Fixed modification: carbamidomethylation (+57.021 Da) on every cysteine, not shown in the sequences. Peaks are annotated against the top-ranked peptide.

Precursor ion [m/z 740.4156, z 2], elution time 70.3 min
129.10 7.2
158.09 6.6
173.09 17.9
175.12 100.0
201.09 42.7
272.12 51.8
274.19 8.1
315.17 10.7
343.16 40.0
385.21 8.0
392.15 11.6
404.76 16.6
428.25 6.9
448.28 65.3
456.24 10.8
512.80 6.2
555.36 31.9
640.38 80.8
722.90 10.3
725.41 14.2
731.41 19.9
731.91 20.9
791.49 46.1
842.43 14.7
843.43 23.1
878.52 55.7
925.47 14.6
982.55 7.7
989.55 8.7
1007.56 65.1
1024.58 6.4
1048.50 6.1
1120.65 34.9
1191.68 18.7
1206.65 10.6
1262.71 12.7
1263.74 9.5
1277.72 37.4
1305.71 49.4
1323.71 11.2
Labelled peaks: 175.12 [y1]; 274.19 [y2]; 555.36 [y5]; 404.76 [y7++]; 448.28 [y8++]; 1024.58 [y9]; 512.80 [y9++]; 640.38 [y12++]; 201.09 [b2]; 272.12 [b3]; 343.16 [b4]; 456.24 [b5]; 925.47 [b9]; 1206.65 [b12]; 1305.71 [b13]; 158.09 [y1-NH3]; 791.49 [y7-NH3]; 878.52 [y8-NH3]; 1007.56 [y9-NH3]; 1120.65 [y10-NH3]; 1191.68 [y11-NH3]; 1262.71 [y12-NH3]; 173.09 [a2]; 315.17 [a4]; 428.25 [a5]; 1277.72 [a13]; 731.41 [p-H2O++]; 731.91 [p-NH3++]; 385.21 [internal EAAL]
Putative peptide: AEAALESPRPALVR
Posterior probability: 99%
Mods: none
Theoretical neutral mass: 1478.8205 Da
Precursor mass error: -2.6 ppm
Backbone bonds with an ion: 9 of 13
From protein: Na(+)/H(+) exchange regulatory cofactor NHE-RF1 (NHERF1, O14745)
Protein positions: 274-287
Protein's organism: Homo sapiens
Precursor neutral mass: 1478.817 Da
Order taken from the database: A1-E2, P8-R9, P10-L12

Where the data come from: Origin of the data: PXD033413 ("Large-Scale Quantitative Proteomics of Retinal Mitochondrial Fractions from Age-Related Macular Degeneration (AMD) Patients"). Organism: Homo sapiens. Experimental condition: material: retinal pigment epithelium, organelle-enriched fraction; clinical group: early AMD (Minnesota Grading System stage 2). Proteins were cut into peptides with trypsin. Instrument used: Orbitrap Fusion Lumos.